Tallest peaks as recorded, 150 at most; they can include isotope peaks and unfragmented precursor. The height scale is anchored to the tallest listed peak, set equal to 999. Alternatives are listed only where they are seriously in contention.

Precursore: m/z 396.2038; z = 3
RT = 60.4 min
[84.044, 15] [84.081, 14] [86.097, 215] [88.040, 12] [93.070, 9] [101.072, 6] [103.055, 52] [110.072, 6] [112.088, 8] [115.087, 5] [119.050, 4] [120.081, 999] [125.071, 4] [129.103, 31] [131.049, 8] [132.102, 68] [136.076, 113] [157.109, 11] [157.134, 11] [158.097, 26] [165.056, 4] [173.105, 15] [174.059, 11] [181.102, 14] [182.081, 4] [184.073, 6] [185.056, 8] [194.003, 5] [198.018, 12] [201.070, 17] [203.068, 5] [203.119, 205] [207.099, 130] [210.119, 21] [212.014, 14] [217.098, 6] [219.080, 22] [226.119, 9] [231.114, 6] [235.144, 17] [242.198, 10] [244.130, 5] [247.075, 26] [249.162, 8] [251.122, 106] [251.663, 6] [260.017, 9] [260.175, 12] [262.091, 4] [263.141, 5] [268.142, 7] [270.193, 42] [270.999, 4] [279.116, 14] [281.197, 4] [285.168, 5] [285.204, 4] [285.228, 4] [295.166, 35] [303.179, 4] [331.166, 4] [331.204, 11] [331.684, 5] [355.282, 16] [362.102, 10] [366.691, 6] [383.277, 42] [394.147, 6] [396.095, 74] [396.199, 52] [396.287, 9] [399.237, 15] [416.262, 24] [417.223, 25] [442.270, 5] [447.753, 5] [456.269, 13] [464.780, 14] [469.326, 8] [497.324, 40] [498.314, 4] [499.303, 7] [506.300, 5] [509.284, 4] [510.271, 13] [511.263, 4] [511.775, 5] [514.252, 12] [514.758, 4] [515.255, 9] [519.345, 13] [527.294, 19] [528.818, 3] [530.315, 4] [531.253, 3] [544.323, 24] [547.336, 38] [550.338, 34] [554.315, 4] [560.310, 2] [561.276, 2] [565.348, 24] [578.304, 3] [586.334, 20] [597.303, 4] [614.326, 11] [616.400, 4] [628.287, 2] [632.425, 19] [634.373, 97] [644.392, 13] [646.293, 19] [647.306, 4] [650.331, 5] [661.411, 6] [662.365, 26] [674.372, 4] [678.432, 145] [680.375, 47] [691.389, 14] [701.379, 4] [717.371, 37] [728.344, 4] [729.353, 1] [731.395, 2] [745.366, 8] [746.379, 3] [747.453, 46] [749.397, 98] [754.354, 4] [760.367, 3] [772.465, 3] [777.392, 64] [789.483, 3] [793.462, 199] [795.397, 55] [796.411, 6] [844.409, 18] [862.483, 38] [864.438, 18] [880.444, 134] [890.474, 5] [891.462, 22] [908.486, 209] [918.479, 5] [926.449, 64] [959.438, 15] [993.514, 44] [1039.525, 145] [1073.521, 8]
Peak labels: 132.10 = y1; 295.17 = y2; 550.34 = y4; 678.43 = y5; 793.46 = y6; 908.49 = y7; 1039.53 = y8; 279.12 = b2; 394.15 = b3; 661.41 = y5-17; 331.20 = y5-17(2+); 890.47 = y7-18; 891.46 = y7-17; 511.26 = y8-18(2+); 251.12 = a2; 219.08 = internal MD-28; 235.14 = internal VY-28; 244.13 = internal DK; 247.08 = internal MD; 263.14 = internal VY; 285.20 = internal KR; 362.10 = internal MDD; 499.30 = internal DKRV; 515.26 = internal DDKR; 547.34 = internal KRVY; 84.08 = immonium K-17; 86.10 = immonium L/I; 88.04 = immonium D; 112.09 = immonium R-17; 120.08 = immonium F; 136.08 = immonium Y
Best candidate: FMDDKRVYI
Chance of being right: 99%
Modified residues: none | Formula: C54H83N13O15S | Calculated mass: 1185.5852 Da | Intensity explained: 53% | Backbone bonds with an ion: 7 of 8 | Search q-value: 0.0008 | Organism: Homo sapiens | Neutral mass: 1185.590 Da | Order taken from the database: R6-V7
Probable second peptide in the scan: RLLNFQRQL/3 at m/z 396.57, with 270.19 = b2; 383.28 = b3; 416.26 = y3; 497.32 = b4; 544.32 = y4; 644.39 = b5; 691.39 = y5

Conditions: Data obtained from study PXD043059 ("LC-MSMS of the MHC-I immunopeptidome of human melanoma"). The biological material was derived from Homo sapiens. The sample: extract: MHC class I immunoprecipitated peptides. Enzyme field: none; sample not digested. Mass spectrometer: orbitrap.